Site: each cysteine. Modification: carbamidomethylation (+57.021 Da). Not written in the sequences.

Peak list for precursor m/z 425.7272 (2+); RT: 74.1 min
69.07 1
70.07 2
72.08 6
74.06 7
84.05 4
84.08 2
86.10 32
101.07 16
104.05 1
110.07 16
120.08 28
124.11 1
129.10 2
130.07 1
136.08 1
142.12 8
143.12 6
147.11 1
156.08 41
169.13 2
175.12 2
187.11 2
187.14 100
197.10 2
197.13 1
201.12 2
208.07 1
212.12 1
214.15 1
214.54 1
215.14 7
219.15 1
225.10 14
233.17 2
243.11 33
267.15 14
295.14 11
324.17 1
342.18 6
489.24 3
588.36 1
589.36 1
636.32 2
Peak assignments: {"y1": 156.08, "y2": 243.11, "y3": 342.18, "y4": 489.24, "y5": 636.32, "b2": 215.14, "y2-H2O": 225.10, "y3-H2O": 324.17, "b2-H2O": 197.13, "a1": 74.06, "a2": 187.14, "int VS": 187.11, "int FF-CO": 267.15, "int FF": 295.14, "immonium V": 72.08, "immonium L/I": 86.10, "immonium H": 110.07, "immonium F": 120.08}
Best match: TIFFVSH
Assignment confidence: near certain, 98%
PTMs: none
Precursor mass error: +1.6 ppm
Neutral mass: 849.440 Da
Termini: one end was not made by the enzyme
Stretches of unproven order: T1-I2

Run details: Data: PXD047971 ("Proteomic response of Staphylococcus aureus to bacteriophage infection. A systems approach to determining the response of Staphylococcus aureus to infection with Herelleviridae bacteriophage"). Species of origin: Staphylococcus aureus. The sample: strain: SA191REV (sequence type 239); material: cells; medium: LB. The proteins had been digested by trypsin. The instrument was Q Exactive HF.